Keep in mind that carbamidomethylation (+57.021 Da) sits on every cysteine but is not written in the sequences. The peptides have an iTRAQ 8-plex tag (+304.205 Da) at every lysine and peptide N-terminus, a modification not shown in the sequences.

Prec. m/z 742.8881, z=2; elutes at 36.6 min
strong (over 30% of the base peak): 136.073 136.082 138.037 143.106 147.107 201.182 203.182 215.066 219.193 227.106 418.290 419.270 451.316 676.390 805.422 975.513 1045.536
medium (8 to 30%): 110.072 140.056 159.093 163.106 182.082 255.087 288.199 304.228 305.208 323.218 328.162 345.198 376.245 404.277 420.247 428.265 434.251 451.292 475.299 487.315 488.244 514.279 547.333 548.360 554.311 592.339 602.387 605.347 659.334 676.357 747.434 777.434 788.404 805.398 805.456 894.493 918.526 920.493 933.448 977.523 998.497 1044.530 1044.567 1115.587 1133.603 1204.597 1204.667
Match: IEEELGSAAVY (99%)
Modifications: only the fixed ones
Chemical formula: C59[13C]7H105N14[15N]O23
Explained intensity: 21%
Bond coverage: 8 of 10
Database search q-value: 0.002
Measured neutral mass: 1483.762 Da
Termini: one end was not made by the enzyme
Assigned peaks:
182.082 y1
418.290 b1
547.333 b2
676.390 b3
777.434 a4
805.422 b4
918.526 b5
975.513 b6
1044.567 b7-H2O
1115.587 b8-H2O
1133.603 b8

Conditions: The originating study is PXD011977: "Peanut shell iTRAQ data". Taxonomy: Arachis hypogaea. Sample conditions: run type: fraction series; material: shell; extract: high-pH reversed-phase peptide fraction; itraq channels: mixed treatment conditions. Digest: trypsin. Run on TripleTOF 5600.